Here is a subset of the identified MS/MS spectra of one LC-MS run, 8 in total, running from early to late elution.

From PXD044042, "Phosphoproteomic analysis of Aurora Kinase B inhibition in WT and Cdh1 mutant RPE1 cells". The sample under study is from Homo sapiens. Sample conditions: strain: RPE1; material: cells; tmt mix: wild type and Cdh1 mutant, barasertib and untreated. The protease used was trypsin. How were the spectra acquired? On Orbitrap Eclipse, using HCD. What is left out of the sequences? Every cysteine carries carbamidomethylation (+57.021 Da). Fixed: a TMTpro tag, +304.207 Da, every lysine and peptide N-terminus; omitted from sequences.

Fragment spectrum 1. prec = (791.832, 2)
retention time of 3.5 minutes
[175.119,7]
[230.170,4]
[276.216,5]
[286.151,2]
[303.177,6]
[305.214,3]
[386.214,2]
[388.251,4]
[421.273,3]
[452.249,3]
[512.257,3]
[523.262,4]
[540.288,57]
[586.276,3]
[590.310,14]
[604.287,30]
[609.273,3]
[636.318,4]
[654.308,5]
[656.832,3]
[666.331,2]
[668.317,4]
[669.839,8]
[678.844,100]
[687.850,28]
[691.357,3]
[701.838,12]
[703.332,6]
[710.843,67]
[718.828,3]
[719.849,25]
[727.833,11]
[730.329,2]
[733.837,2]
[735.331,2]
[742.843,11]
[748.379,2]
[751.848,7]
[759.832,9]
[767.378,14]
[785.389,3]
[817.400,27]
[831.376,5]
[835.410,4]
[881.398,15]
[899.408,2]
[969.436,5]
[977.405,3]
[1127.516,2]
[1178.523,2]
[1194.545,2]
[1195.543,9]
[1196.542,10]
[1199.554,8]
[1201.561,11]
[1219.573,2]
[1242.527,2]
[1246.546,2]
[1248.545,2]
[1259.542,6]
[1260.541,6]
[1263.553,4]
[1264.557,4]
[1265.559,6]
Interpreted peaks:
* 175.119 = y1
* 303.177 = y2
* 604.287 = y5
* 452.249 = b1
* 654.308 = b3
* 286.151 = y2-17
* 386.214 = y3-64
* 540.288 = y5-64
* 730.329 = y7-98
* 831.376 = y8-98
* 590.310 = b3-64
* 691.357 = b4-64
* 748.379 = b5-64
* 881.398 = b6-98
* 742.843 = p-98^2
* 759.832 = p-64^2
* 305.214 = whole tag
Best match: M[Oxidation]SDTGS[Phospho]PGM[Oxidation]QR
Assignment confidence: 0.85
Modifications: oxidation on M1, phosphorylation on S6 and oxidation on M9; Elemental formula: C52[13C]7H101N16[15N]2O26PS2; Share of listed intensity explained: 28%; Cleavages seen: 5 of 10

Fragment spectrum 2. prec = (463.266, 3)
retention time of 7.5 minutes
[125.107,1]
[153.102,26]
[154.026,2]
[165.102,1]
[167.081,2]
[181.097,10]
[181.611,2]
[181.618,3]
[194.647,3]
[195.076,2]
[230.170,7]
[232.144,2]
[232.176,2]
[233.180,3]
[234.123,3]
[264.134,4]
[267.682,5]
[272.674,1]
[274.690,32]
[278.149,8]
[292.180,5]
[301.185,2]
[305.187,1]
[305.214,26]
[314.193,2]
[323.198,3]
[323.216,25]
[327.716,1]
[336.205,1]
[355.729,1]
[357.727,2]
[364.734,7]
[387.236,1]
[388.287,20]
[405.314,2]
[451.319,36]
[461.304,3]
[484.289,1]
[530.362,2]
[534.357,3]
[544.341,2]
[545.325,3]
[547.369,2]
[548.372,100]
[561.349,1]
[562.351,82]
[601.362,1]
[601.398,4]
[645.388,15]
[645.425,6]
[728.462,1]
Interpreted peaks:
* 451.319 = y1
* 548.372 = y2
* 274.690 = y2^2
* 645.425 = y3
* 323.216 = y3^2
* 530.362 = y2-18
* 357.727 = y4-98^2
* 645.388 = b4-98
* 305.214 = whole tag
Best match: LSAS[Phospho]PPK
Assignment confidence: 0.90
Modifications: phosphorylation on S4; Elemental formula: C47[13C]14H105N10[15N]4O19P; Share of listed intensity explained: 51%; Cleavages seen: 3 of 6

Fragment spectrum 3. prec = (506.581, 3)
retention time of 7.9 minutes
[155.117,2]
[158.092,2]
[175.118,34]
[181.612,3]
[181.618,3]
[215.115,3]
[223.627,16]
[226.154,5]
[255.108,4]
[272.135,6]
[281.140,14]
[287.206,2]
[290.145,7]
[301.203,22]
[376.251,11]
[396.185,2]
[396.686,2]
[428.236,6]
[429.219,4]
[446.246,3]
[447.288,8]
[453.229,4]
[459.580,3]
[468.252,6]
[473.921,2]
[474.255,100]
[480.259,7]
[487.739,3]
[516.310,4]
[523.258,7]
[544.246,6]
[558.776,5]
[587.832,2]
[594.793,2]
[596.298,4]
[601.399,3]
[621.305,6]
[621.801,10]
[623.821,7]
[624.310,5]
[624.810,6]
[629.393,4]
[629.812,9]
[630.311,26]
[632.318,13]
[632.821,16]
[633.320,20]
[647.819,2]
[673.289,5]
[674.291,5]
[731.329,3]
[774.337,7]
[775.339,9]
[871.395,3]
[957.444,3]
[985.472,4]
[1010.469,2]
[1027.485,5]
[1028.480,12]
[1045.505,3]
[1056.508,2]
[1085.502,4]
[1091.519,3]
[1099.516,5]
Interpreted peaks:
* 175.118 = y1
* 290.145 = y2
* 446.246 = y3
* 223.627 = y3^2
* 281.140 = y4^2
* 396.185 = y6^2
* 376.251 = b1
* 447.288 = b2
* 158.092 = y1-17
* 272.135 = y2-18
* 428.236 = y3-18
* 429.219 = y3-17
* 215.115 = y3-17^2
* 544.246 = y4-17
* 673.289 = y5-17
* 774.337 = y6-17
* 516.310 = b3-98
* 629.393 = b4-98
* 473.921 = p-98^3
* 396.686 = y6^2 13C
Best match: AAS[Phospho]LTEDRDR
Assignment confidence: 0.99
Modifications: phosphorylation on S3; Elemental formula: C52[13C]7H102N17[15N]2O25P; Share of listed intensity explained: 28%; Cleavages seen: 7 of 9

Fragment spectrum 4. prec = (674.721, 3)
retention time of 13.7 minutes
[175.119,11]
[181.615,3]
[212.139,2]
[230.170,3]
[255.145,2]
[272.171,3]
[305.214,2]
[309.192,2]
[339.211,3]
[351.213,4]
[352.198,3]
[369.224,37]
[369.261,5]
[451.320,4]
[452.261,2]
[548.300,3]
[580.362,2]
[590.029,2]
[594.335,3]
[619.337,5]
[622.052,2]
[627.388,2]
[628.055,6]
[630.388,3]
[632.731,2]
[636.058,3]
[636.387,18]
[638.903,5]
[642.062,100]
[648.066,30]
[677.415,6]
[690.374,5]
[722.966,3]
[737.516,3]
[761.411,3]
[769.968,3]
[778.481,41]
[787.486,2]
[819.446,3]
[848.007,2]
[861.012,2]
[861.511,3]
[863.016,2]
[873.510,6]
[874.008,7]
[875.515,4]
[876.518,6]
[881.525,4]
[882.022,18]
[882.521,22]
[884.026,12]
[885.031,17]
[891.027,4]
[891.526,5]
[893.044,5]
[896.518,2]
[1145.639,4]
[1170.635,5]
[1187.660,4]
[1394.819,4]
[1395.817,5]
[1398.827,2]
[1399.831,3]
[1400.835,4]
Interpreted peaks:
* 175.119 = y1
* 272.171 = y2
* 369.224 = y3
* 737.516 = b1
* 369.261 = b1^2
* 638.903 = b6^2
* 255.145 = y2-17
* 351.213 = y3-18
* 352.198 = y3-17
* 452.261 = y4-98
* 1187.660 = y11-98
* 594.335 = y11-98^2
* 630.388 = b6-17^2
* 778.481 = b9-98^2
* 642.062 = p-98^3
* 305.214 = whole tag
Best match: KPNATRPVT[Phospho]PPR
Assignment confidence: 0.99
Modifications: phosphorylation on T9; Elemental formula: C74[13C]14H151N22[15N]4O25P; Share of listed intensity explained: 46%; Cleavages seen: 5 of 11

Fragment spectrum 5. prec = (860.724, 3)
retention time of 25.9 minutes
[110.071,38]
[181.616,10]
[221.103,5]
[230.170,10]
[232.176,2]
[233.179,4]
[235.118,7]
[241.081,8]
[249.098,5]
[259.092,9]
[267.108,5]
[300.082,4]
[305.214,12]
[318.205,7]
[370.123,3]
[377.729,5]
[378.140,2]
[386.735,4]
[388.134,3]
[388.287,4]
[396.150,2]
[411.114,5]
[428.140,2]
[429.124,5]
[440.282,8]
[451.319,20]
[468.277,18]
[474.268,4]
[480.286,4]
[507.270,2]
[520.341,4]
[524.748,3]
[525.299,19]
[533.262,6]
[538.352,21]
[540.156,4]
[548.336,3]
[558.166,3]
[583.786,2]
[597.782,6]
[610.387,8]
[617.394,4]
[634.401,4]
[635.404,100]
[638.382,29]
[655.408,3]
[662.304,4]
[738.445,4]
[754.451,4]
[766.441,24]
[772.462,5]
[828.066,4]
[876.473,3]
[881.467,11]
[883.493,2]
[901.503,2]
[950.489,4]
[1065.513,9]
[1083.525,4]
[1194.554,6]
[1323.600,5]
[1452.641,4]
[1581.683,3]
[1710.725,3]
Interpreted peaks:
* 451.319 = y1
* 538.352 = y2
* 635.404 = y3
* 318.205 = y3^2
* 772.462 = y4
* 386.735 = y4^2
* 901.503 = y5
* 468.277 = b1
* 525.299 = b2
* 638.382 = b3
* 766.441 = b4
* 881.467 = b5
* 520.341 = y2-18
* 617.394 = y3-18
* 754.451 = y4-18
* 377.729 = y4-18^2
* 883.493 = y5-18
* 950.489 = b6-98
* 1065.513 = b7-98
* 1194.554 = b8-98
* 1323.600 = b9-98
* 1452.641 = b10-98
* 1581.683 = b11-98
* 1710.725 = b12-98
* 440.282 = a1
* 610.387 = a3
* 738.445 = a4
* 828.066 = p-98^3
* 235.118 = internal-HP
* 241.081 = internal-EE-18
* 249.098 = internal-EH-18
* 259.092 = internal-EE
* 267.108 = internal-EH
* 370.123 = internal-EEE-18
* 378.140 = internal-EEH-18
* 388.134 = internal-EEE
* 396.150 = internal-EEH
* 110.071 = Imm-H
* 305.214 = whole tag
Best match: YGLQDS[Phospho]DEEEEEHPSK
Assignment confidence: 0.99
Modifications: phosphorylation on S6; Elemental formula: C94[13C]14H165N22[15N]4O44P; Share of listed intensity explained: 80%; Cleavages seen: 10 of 15

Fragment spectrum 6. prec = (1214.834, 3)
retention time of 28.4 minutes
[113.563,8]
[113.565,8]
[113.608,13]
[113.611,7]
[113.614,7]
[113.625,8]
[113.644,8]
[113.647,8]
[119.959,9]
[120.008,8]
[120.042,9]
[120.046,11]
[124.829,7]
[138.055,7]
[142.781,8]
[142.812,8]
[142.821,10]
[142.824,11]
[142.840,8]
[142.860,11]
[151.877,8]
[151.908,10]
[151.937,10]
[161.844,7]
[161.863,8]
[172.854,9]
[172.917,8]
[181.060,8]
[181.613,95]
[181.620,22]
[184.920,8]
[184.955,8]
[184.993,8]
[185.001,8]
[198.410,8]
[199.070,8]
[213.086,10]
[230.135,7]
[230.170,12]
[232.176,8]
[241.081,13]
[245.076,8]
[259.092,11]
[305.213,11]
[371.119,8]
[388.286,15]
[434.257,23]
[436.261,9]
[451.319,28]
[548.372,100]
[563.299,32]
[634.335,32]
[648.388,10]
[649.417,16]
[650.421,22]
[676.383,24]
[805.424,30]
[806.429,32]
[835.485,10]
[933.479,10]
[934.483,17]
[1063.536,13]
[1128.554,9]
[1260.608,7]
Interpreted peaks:
* 451.319 = y1
* 548.372 = y2
* 649.417 = y3
* 835.485 = y5
* 434.257 = b1
* 563.299 = b2
* 676.383 = b3
* 805.424 = b4
* 933.479 = b5
* 648.388 = a3
* 305.213 = whole tag
Best match: EELEQQT[Phospho]DGDCEEDEEEENDGETPK
Assignment confidence: 0.90
Modifications: phosphorylation on T7; Elemental formula: C130[13C]14H223N32[15N]4O69PS; Share of listed intensity explained: 32%; Cleavages seen: 9 of 24

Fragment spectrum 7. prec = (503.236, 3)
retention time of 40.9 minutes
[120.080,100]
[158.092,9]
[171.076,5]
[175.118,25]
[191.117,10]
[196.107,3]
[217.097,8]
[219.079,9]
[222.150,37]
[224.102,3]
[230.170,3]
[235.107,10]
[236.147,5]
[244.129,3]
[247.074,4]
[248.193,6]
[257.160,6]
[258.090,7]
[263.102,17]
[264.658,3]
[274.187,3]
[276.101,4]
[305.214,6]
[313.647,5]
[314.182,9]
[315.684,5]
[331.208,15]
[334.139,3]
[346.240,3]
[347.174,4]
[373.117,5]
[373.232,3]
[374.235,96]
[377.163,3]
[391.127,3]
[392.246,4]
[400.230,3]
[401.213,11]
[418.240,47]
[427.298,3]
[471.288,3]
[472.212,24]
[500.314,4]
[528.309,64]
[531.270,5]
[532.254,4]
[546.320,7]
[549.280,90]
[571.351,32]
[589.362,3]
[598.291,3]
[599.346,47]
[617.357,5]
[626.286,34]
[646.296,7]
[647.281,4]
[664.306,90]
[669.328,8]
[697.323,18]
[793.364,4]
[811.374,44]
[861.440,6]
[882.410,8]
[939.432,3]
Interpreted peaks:
* 175.118 = y1
* 274.187 = y2
* 331.208 = y3
* 418.240 = y4
* 549.280 = y5
* 664.306 = y6
* 811.374 = y7
* 882.410 = y8
* 939.432 = y9
* 472.212 = b1
* 626.286 = b3
* 697.323 = b4
* 158.092 = y1-17
* 257.160 = y2-17
* 314.182 = y3-17
* 400.230 = y4-18
* 401.213 = y4-17
* 531.270 = y5-18
* 532.254 = y5-17
* 646.296 = y6-18
* 647.281 = y6-17
* 793.364 = y7-18
* 471.288 = b2-98
* 528.309 = b3-98
* 599.346 = b4-98
* 861.440 = b6-98
* 598.291 = a3
* 669.328 = a4
* 219.079 = internal-MS
* 235.107 = internal-FD-28
* 244.129 = internal-SGV
* 247.074 = internal-DM
* 258.090 = internal-MSG-18
* 263.102 = internal-FD
* 276.101 = internal-MSG
* 334.139 = internal-AFD
* 391.127 = internal-DMSG
* 120.080 = Imm-F
* 305.214 = whole tag
Best match: S[Phospho]PGAFDMSGVR
Assignment confidence: 0.99
Modifications: phosphorylation on S1; Elemental formula: C55[13C]7H100N15[15N]2O22PS; Share of listed intensity explained: 74%; Cleavages seen: 10 of 10

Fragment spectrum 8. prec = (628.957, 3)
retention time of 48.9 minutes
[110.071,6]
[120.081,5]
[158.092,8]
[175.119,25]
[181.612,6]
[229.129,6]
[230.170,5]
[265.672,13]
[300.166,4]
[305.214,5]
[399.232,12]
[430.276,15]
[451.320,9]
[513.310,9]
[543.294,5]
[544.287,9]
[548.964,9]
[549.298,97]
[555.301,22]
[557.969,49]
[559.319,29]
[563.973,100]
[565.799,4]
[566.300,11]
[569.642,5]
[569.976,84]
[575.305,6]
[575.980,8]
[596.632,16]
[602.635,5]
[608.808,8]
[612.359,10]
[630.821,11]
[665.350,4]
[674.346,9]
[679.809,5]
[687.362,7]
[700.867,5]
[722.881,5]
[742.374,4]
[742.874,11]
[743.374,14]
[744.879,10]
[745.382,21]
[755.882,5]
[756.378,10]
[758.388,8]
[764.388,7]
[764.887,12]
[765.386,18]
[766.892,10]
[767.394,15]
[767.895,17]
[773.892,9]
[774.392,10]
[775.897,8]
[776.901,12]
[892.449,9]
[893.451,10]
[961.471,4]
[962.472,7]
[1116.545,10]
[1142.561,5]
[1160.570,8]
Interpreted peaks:
* 175.119 = y1
* 430.276 = y4
* 559.319 = y5
* 674.346 = y6
* 745.382 = y7
* 892.449 = y8
* 158.092 = y1-17
* 229.129 = y2-17
* 300.166 = y3-17
* 961.471 = y9-98
* 265.672 = b2-98^2
* 120.081 = Imm-F
* 305.214 = whole tag
* 893.451 = y8 13C
Best match: S[Phospho]RPTS[Phospho]FADELAAR
Assignment confidence: 0.90
Could also be: S[Phospho]RPT[Phospho]SFADELAAR, probability 0.05
Localization is not certain.
Modifications: phosphorylation on S1 and phosphorylation on S5; Elemental formula: C68[13C]7H124N20[15N]2O30P2; Share of listed intensity explained: 18%; Cleavages seen: 6 of 12